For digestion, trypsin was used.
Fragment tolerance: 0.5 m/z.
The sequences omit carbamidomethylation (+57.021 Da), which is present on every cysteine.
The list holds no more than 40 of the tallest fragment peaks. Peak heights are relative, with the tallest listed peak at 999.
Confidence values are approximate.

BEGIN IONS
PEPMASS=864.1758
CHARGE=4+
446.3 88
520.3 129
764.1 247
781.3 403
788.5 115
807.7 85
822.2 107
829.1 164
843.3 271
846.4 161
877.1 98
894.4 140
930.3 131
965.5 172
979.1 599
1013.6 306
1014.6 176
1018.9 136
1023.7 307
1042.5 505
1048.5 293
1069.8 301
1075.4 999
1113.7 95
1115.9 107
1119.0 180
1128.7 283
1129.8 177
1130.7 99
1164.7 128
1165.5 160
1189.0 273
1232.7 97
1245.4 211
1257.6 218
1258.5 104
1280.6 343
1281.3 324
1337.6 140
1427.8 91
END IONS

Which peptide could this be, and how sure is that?
VMVADYQFDPLKNQITHIDFLAINM(+15.99)SEER - 0.99

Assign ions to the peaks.
520.3 = y4; 781.3 = y6; 846.4 = y14^2; 894.4 = y7; 965.5 = y8; 979.1 = b25^3; 1018.9 = y25^3; 1023.7 = y17^2; 1042.5 = y26^3; 1075.4 = y27^3; 1119.0 = y28^3; 1189.0 = b20^2; 1245.4 = b21^2; 1280.6 = b22^2; 1337.6 = b23^2

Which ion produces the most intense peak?
The peak at m/z 1075.4 belongs to y27^3, i.e. the last 27 residues (VADYQFDPLKNQITHIDFLAINMSEER), charge 3+.